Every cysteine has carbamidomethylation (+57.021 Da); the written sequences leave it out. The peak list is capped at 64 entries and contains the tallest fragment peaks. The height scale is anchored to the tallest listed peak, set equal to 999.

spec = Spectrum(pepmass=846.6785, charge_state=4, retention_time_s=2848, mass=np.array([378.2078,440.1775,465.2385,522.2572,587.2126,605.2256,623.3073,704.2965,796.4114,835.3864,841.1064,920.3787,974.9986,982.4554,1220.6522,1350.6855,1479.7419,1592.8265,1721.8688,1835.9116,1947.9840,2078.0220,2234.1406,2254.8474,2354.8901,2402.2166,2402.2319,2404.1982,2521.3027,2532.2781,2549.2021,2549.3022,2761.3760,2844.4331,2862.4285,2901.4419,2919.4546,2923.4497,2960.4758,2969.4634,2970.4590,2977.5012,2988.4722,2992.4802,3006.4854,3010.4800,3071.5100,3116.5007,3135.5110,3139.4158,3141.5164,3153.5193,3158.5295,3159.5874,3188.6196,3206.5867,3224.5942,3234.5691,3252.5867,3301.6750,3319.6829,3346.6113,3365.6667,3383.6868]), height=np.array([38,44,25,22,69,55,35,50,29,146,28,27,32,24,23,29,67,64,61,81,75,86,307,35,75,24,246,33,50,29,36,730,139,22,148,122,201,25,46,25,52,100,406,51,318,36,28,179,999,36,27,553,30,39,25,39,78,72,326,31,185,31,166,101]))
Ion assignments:
378.2078,y3 +M[Oxidation]VL
465.2385,y4 +S
522.2572,y5 +G
623.3073,y6 +T
835.3864,y8 +PD
982.4554,y9 +F
1479.7419,b14
1592.8265,b15 +I
1721.8688,b16 +E
1835.9116,b17 +N
974.9986,b18(2+) +I
2078.0220,b19 +E
2234.1406,b20 +R
2402.2319,b22 +PA
2549.3022,b23 +F
2761.3760,b25 +PD
2862.4285,b26 +T
2919.4546,b27 +G
3006.4854,b28 +S
3153.5193,b29 +M[Oxidation]
3252.5867,b30 +V
2532.2781,b23-NH3
2844.4331,b26-H2O
2901.4419,b27-H2O
2988.4722,b28-H2O
3135.5110,b29-H2O
3234.5691,b30-H2O
2521.3027,a23
3224.5942,a30
3383.6868,precursor
605.2256,internal PDTGSM[Oxidation]
Candidate: CVHGGIGRAVTIEEIENIERPAFPDTGSM[Oxidation]VL
Conf.: high, 99%
Molecular formula: C145H235N41O48S2
Calculated monoisotopic mass: 3382.6650 Da
Neutral mass: 3382.685 Da
Order not shown by the fragments: C1-E14, P21-A22, P24-D25

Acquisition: Sample origin: Arabidopsis thaliana. The study maps in vitro phosphorylation sites of the Arabidopsis phosphatase BSU1 (Kelch domain, phosphatase domain and full-length protein) expressed in baculovirus-infected insect cells. The proteins were analysed alone (control) or after incubation with the GSK3 kinase BIN2 expressed in E. coli, with ATP and MgCl2. Protease for the digest: chymotrypsin.